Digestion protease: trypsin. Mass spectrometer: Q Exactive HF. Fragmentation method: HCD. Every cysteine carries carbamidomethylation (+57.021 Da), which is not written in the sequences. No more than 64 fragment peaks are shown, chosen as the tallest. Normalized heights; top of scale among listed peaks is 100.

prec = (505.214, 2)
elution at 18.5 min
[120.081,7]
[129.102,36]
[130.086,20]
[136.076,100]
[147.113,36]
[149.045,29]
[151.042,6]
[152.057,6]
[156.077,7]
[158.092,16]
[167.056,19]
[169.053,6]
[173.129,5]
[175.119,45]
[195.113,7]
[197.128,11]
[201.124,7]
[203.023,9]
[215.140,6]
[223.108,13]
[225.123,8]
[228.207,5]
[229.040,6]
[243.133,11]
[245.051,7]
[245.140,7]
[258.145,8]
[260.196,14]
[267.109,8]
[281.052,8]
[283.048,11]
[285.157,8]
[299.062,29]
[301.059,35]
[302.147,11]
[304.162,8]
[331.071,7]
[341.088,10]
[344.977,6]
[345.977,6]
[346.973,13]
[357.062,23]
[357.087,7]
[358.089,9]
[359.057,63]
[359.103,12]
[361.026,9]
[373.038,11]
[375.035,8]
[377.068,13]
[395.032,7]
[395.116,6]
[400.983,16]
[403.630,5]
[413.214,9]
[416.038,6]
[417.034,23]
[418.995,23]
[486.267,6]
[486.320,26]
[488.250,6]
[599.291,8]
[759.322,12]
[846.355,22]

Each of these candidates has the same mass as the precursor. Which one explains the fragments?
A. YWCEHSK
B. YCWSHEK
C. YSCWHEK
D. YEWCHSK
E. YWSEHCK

YSCWHEK, listed as C.

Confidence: 99%
Fragment matches: y1 147.113; y3 413.214; y4 599.291; y5 759.322; y6 846.355; y1-H2O 129.102; y1-NH3 130.086; y2-H2O 258.145; a2 223.108; imm Y 136.076